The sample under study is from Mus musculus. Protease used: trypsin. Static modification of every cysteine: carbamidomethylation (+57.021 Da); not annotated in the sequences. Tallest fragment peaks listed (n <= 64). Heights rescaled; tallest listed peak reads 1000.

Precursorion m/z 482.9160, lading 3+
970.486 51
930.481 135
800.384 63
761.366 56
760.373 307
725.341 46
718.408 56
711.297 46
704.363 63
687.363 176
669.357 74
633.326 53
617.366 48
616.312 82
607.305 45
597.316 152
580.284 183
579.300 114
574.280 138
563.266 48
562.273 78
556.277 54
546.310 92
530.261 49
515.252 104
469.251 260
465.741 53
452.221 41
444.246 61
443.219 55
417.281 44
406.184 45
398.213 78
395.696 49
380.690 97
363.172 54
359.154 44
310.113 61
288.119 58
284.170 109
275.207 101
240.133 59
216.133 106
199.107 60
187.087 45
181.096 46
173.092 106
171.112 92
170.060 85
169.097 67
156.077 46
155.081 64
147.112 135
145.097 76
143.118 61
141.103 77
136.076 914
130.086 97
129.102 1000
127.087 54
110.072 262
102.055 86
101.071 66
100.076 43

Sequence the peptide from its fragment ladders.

The 3+ precursor at m/z 482.9160 corresponds to a neutral mass of 1445.726 Da.

y fragments, read from the C-terminus, starting with one water and one proton (19.018):
y1 147.112: +128.094 = K
y2 284.170: +137.058 = H
y3 398.213: +114.043 = N
y4 469.251: +71.038 = A
y5 597.316: +128.065 = Q
y6 760.373: +163.057 = Y
y8 930.481: +170.108 = perhaps A + V, or G + L/I (order unknown)
Whole peptide (MH+) minus the last y ion: 516.25 = a gap of unknown composition

Take a proton (1.007) as the start and read the b series from the N-terminus:
b2 216.133: +215.126 = perhaps K + S (order unknown)
b? 574.280: +358.147 = a gap of unknown composition
b? 687.363: +113.083 = L/I

b 216.133 plus y 930.481 differs from the neutral mass plus two protons by 301.13 = a gap of unknown composition
b 574.280 plus y 930.481 differs from the neutral mass plus two protons by 57.02 = G

These singly charged ions give only part of the sequence: [gap 215.126][gap 301.13]GLYQANHK. Read L as L or I.

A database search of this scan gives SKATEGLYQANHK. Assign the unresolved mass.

SK accounts for the 215.126 gap (calc. 215.127).
ATE accounts for the 301.13 gap (calc. 301.127).
Calculated mass 1445.726 Da; observed 1445.726 Da.

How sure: firm, 99%
Annotated peaks: 147.112 = y1 | 284.170 = y2 | 398.213 = y3 | 469.251 = y4 | 597.316 = y5 | 760.373 = y6 | 380.690 = y6^2+ | 930.481 = y8 | 465.741 = y8^2+ | 530.261 = y9^2+ | 616.312 = y11^2+ | 216.133 = b2 | 574.280 = b6 | 687.363 = b7 | 129.102 = y1-H2O | 130.086 = y1-NH3 | 452.221 = y4-NH3 | 580.284 = y5-NH3 | 607.305 = y11-H2O^2+ | 199.107 = b2-NH3 | 556.277 = b6-H2O | 669.357 = b7-H2O | 143.118 = internal GL-CO | 145.097 = internal AT-CO | 155.081 = internal AT-H2O | 171.112 = internal GL | 173.092 = internal AT | 288.119 = internal TEG | 359.154 = internal ATEG | 101.071 = Imm-Q | 102.055 = Imm-E | 110.072 = Imm-H | 136.076 = Imm-Y